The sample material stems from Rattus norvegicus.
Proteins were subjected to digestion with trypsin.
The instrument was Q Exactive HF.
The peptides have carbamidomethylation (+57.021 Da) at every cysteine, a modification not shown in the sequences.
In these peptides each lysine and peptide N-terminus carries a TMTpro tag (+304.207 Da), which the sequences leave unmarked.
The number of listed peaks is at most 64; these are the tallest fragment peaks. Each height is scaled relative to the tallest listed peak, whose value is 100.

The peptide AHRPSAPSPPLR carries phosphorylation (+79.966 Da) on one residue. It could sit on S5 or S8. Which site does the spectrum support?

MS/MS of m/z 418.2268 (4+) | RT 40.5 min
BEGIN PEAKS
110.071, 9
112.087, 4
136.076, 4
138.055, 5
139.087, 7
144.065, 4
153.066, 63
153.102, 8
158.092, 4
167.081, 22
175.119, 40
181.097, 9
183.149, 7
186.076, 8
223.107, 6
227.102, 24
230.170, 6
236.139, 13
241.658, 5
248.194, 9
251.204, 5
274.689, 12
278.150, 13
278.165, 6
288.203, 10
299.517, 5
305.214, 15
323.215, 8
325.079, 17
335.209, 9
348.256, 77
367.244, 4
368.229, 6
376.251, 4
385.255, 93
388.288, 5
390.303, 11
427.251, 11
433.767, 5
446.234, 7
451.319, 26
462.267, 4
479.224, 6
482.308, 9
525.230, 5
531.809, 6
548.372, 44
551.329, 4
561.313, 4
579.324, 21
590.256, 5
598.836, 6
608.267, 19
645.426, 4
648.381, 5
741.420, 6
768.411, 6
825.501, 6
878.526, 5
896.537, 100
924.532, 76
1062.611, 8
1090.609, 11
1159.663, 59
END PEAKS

S8 fits b5++ at 427.251 and b6 at 924.532; the alternative, S5, fails to. The position is S8, as in AHRPSAPS[Phospho]PPLR.

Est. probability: 99%
Peak annotations: {"110.071": "imm(H)", "112.087": "imm(R-NH3)", "158.092": "y1-NH3", "175.119": "y1", "241.658": "y4++", "288.203": "y2", "305.214": "intact tag", "335.209": "b3++", "348.256": "a1", "367.244": "y3-H2O", "368.229": "y3-NH3", "376.251": "b1", "385.255": "y3", "427.251": "b5++", "482.308": "y4", "551.329": "y5-H3PO4", "598.836": "y11-H3PO4++", "648.381": "y6-H3PO4", "896.537": "a6", "924.532": "b6", "1090.609": "b8-H3PO4"}